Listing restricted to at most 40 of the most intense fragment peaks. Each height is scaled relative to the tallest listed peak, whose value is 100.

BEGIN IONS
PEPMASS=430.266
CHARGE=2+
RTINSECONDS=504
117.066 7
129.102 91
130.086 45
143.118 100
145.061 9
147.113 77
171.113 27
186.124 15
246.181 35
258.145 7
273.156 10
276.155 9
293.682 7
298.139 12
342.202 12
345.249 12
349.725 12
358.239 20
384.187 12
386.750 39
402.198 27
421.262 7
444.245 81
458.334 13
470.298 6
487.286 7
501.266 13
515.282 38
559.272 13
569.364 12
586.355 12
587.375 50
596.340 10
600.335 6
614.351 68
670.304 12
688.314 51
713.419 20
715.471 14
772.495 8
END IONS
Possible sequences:
- SGKEIVVK [99%]
Monoisotopic mass: 858.5175 Da | Matched intensity: 68% | From protein: Large ribosomal subunit protein bL32 (rpmF, B2UMG0) | Neutral mass: 858.517 Da | Stretches of unproven order: none
Peak assignments:
a2	117.07
y1-H2O	129.10
y1-NH3	130.09
b2	145.06
y1	147.11
int(GK)	186.12
y2	246.18
b5²⁺	258.15
b3	273.16
int(EIV)	342.20
y3	345.25
y6-NH3²⁺	349.73
y6²⁺	358.24
b4-H2O	384.19
y7²⁺	386.75
b4	402.20
p-H2O²⁺	421.26
y4	458.33
int(KEIV)	470.30
a5	487.29
b5	515.28
y5-H2O	569.36
a6	586.36
y5	587.38
b6-H2O	596.34
b6	614.35
b7	713.42
y6	715.47
y7	772.50

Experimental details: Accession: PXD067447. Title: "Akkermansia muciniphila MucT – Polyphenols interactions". The sample material stems from Akkermansia muciniphila ATCC BAA-835. Conditions of this sample: strain: MucT (ATCC BAA-835); material: cells; medium: basal medium; treatment: vehicle control; time: 21 h. Enzyme: trypsin. Acquisition details: instrument Orbitrap Exploris 480, fragmentation HCD.